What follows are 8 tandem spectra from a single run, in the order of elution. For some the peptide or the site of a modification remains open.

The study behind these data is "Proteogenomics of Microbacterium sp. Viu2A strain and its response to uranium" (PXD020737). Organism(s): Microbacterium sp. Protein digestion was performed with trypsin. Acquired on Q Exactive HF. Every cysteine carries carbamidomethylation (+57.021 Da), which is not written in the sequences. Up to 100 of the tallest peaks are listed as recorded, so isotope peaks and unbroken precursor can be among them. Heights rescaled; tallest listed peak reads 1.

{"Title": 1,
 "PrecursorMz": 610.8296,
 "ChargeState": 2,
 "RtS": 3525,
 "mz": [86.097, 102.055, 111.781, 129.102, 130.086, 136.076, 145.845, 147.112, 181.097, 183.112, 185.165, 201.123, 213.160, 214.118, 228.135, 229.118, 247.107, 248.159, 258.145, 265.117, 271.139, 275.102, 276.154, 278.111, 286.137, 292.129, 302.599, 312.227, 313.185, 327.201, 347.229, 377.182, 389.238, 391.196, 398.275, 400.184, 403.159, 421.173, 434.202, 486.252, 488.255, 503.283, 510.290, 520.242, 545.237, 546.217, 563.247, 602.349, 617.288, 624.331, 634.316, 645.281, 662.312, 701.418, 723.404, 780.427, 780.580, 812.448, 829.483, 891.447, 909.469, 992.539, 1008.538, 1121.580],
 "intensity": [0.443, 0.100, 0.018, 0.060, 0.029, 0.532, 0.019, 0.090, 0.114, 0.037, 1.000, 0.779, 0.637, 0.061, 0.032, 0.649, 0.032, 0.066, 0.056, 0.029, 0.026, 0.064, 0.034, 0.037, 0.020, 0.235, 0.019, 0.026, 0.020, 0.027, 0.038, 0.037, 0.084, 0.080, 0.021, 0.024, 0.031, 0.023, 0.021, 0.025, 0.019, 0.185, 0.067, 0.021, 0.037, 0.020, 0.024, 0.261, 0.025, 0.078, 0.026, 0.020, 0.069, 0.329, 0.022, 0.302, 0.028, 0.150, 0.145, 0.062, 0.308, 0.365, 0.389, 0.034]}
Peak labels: 147.112: y1+ +K, 276.154: y2+ +E, 389.238: y3+ +L, 503.283: y4+ +N, 602.349: y5+ +V, 701.418: y6+ +V, 829.483: y7+ +Q, 992.539: y8+ +Y, 1121.580: y9+ +E, 229.118: b2+ +VE, 520.242: b4+ +YQ, 129.102: y1-H2O+, 130.086: y1-NH3+, 258.145: y2-H2O+, 486.252: y4-NH3+, 812.448: y7-NH3+, 488.255: y8-NH3++, 201.123: a2+, 214.118: int. VN, 228.135: int. QV, 292.129: int. YQ, 313.185: int. VVN, 327.201: int. QVV, 391.196: int. YQV, 403.159: int. EYQ-H2O, 421.173: int. EYQ, 86.097: imm. L/I, 102.055: imm. E, 136.076: imm. Y
Top candidate: VEYQVVNLEK
Match probability: 0.99
Other possibilities: none
Likely also present: VIVEGVNYVTK (2+), giving 213.160: b2+, 248.159: y2+, 312.227: b3+, 347.229: y3+, 510.290: y4+, 624.331: y5+, 723.404: y6+, 780.427: y7+, 909.469: y8+, 1008.538: y9+

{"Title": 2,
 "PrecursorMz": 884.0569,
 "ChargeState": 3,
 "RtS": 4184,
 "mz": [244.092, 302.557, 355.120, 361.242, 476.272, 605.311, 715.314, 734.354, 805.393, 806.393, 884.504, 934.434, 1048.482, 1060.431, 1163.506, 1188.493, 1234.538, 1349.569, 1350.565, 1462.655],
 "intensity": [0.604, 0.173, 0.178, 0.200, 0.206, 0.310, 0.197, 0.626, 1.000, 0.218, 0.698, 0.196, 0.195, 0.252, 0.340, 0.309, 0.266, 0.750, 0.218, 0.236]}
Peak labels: 361.242: y3+ +TLK, 476.272: y4+ +D, 605.311: y5+ +E, 734.354: y6+ +E, 805.393: y7+ +A, 934.434: y8+ +E, 1048.482: y9+ +N, 1163.506: y10+ +D, 1234.538: y11+ +A, 1349.569: y12+ +D, 1462.655: y13+ +L, 715.314: b8+, 1060.431: b11+ +TED, 1188.493: b12+ +Q, 244.092: int. DQ, 806.393: y7+ isotope, 1350.565: y12+ isotope
Top candidate: AALGGDETTEDQLDADNEAEEDTLK
Match probability: 0.99
Other possibilities: none

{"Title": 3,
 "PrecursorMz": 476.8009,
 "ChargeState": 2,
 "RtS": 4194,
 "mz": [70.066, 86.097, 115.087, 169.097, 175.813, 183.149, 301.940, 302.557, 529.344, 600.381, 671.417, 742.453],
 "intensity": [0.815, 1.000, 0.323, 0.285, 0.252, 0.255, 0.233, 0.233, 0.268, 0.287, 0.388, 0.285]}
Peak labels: 529.344: y5+, 600.381: y6+ +A, 671.417: y7+ +A, 742.453: y8+ +A, 183.149: a2+, 169.097: int. PA, 70.066: imm. P, 86.097: imm. L/I
Top candidate: LPAAAAILGR
Match probability: 0.90
Other possibilities: none

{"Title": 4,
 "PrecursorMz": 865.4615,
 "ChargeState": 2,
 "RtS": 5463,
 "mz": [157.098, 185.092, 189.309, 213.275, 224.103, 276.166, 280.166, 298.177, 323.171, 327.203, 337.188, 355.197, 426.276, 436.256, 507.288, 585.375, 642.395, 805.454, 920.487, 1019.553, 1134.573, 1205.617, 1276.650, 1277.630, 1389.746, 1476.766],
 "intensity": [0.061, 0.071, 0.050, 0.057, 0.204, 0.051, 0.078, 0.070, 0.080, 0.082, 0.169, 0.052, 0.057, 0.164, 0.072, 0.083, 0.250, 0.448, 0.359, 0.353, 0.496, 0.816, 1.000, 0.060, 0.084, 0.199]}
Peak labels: 276.166: y2+ +TR, 585.375: y5+ +PLV, 642.395: y6+ +G, 805.454: y7+ +Y, 920.487: y8+ +D, 1019.553: y9+ +V, 1134.573: y10+ +D, 1205.617: y11+ +A, 1276.650: y12+ +A, 1389.746: y13+ +L, 1476.766: y14+ +S, 157.098: b2+ +VG, 323.171: b4-H2O+, 436.256: b5-H2O+, 507.288: b6-H2O+, 185.092: int. PS, 280.166: int. PSL-H2O, 298.177: int. PSL, 355.197: int. GPSL
Top candidate: VGPSLAADVDYGPLVTR
Match probability: 0.99
Other possibilities: none

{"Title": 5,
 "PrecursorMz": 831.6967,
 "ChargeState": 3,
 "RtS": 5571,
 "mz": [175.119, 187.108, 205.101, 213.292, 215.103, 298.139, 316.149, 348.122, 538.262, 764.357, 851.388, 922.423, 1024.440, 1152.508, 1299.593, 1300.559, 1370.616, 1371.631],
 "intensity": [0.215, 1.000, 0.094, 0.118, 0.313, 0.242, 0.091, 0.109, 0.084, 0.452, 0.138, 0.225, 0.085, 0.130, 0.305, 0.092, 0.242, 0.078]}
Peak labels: 175.119: y1+ +R, 538.262: y4+ +AYE, 764.357: y6+ +PE, 851.388: y7+ +S, 922.423: y8+ +A, 1152.508: y10+ +TE, 1299.593: y11+ +F, 1370.616: y12+ +A, 215.103: b2+ +DV, 316.149: b3+ +T, 298.139: b3-H2O+, 187.108: a2+, 348.122: int. TMD, 1371.631: y12+ isotope
Top candidate: DVTMDFGYGHAFTEASPEAYER
Match probability: 0.90
Other possibilities: none

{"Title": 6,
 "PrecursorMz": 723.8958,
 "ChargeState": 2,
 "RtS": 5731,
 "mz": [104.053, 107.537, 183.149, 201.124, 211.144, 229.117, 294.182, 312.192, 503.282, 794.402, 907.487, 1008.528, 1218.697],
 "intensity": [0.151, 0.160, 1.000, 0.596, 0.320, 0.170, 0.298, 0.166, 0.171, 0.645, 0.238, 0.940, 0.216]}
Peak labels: 503.282: y4+, 794.402: y6+ +YQ, 907.487: y7+ +I, 1008.528: y8+ +T, 229.117: b2+ +DL, 201.124: a2+, 183.149: int. LP-CO, 211.144: int. LP, 294.182: int. PLT-H2O, 312.192: int. PLT
Top candidate: DLPLTIYQIQDK
Match probability: 0.90
Other possibilities: none

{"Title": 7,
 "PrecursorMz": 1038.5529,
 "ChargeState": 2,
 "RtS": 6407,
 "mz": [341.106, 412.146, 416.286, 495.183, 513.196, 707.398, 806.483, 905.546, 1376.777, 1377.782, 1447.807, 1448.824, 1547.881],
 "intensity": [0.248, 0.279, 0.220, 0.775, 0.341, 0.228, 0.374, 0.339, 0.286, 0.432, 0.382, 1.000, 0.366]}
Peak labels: 416.286: y4+, 707.398: y6+ +QY, 806.483: y7+ +V, 905.546: y8+ +V, 1376.777: y13+, 1447.807: y14+ +A, 341.106: b4-NH3+, 412.146: b5-NH3+, 513.196: b6-NH3+, 1377.782: y13+ isotope
Top candidate: QGDGATVASGDLVVVQYLGVK
Match probability: 0.90
Other possibilities: none

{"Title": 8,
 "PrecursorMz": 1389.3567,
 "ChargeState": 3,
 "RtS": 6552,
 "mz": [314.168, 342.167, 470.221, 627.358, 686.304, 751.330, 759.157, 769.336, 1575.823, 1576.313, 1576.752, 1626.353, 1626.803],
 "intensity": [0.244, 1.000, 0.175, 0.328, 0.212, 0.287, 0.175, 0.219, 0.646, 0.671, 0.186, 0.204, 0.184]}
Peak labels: 627.358: y7+, 342.167: b3+ +[+42.0106]-ADI, 470.221: b4+ +Q, 686.304: b6+ +DT, 769.336: b7-H2O+, 314.168: a3+
Top candidate: [+42.0106]-ADIQDTTETPQNFSTSTPETDVVEAAPRPVLSVPGAAVGR
Match probability: 0.60
Other possibilities: something else (0.40)